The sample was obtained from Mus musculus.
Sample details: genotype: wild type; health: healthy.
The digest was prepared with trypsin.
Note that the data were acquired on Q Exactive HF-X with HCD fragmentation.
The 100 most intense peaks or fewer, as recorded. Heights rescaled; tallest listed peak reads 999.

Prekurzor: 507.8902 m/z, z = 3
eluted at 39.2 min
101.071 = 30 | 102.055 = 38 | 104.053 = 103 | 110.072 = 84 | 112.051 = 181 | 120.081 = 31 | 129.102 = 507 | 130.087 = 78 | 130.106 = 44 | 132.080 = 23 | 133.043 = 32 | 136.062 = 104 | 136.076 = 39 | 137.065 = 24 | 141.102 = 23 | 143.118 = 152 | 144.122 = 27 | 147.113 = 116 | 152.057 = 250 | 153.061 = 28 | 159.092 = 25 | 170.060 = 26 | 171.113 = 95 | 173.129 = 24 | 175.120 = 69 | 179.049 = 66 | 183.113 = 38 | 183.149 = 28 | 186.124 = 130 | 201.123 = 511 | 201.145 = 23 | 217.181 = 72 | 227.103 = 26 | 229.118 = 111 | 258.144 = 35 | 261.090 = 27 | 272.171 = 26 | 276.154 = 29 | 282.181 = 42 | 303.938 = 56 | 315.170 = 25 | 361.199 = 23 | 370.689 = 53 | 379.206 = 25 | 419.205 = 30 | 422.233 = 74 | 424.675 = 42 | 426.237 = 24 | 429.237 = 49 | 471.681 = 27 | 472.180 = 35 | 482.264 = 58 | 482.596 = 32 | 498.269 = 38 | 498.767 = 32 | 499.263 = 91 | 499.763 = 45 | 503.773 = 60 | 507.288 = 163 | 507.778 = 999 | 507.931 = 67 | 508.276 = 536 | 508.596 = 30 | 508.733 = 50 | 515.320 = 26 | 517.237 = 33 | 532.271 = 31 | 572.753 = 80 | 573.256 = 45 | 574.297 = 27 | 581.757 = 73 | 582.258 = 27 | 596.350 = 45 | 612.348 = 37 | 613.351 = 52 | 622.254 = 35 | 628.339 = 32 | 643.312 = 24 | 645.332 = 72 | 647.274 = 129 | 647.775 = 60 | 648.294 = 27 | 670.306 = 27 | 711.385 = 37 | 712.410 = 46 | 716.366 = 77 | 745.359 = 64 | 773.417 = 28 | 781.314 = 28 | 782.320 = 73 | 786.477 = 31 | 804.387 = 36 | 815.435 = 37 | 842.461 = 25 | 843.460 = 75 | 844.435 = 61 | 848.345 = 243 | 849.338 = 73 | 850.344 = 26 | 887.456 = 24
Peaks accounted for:
179.049: y1 +C(+57.02)
622.254: y5
848.345: y7 +PE
424.675: y7 2+
517.237: y9 2+ +GK
581.757: y10 2+ +E
647.274: y11 2+ +M
229.118: b2 +DL
572.753: y10-H2O 2+
201.123: a2
426.237: internal-KPEA
670.306: internal-PEAKDE
102.055: imm E
104.053: imm M
133.043: imm C(cam)
573.256: y10-H2O 2+ isotope
582.258: y10 2+ isotope
647.775: y11 2+ isotope
Best candidate: DLMEGKPEAKDEC(+57.02) (99%)
Modified residues: carbamidomethylation on C13
Matched intensity: 21%
Organism: Mus musculus
Residues the ladder does not order: D1-L2, G5-K6, P7-E8, A9-E12
Probable co-eluting peptide: LSVAAQEAAR (2+, m/z 508.28): y1 175.120, y5 574.297, y6 645.332, y7 716.366, y8 815.435